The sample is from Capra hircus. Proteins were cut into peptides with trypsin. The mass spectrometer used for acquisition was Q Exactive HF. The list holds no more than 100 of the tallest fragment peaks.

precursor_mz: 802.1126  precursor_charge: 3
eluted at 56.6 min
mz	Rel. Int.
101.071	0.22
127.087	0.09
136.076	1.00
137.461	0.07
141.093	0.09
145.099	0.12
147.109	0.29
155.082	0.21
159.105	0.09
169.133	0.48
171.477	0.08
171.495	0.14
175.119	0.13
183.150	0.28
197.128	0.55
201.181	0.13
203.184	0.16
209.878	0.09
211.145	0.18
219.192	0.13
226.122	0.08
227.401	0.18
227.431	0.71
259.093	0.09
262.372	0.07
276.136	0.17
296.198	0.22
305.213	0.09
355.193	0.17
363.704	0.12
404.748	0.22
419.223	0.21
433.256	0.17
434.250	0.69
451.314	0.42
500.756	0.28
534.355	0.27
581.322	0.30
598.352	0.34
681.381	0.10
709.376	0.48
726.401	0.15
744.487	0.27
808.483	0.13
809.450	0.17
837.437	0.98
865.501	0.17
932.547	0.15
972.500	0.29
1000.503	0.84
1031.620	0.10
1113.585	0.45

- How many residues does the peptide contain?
  15 residues.

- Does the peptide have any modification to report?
  Yep: an iTRAQ 8-plex tag on the N-terminus, oxidation on M14 and an iTRAQ 8-plex tag on K15.

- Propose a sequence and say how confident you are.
  * [iTRAQ8plex]-EFQQYLPVVMGPLM[Oxidation]K[iTRAQ8plex]: 99%

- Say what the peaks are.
  immonium Q: 101.071
int. GP-CO: 127.087
immonium Y: 136.076
int. GP: 155.082
int. PV-CO: 169.133
int. LP-CO: 183.150
int. PV: 197.128
int. LP: 211.145
int. PVV: 296.198
whole tag: 305.213
y4++: 404.748
y5++: 433.256
b1: 434.250
y1: 451.314
y2-CH4SO: 534.355
b2: 581.322
y2: 598.352
a3: 681.381
b3: 709.376
y4-CH4SO: 744.487
y4: 808.483
b4: 837.437
y5: 865.501
y6-CH4SO: 932.547
a5: 972.500
b5: 1000.503
y7-CH4SO: 1031.620
b6: 1113.585

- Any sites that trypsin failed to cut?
  The peptide contains none.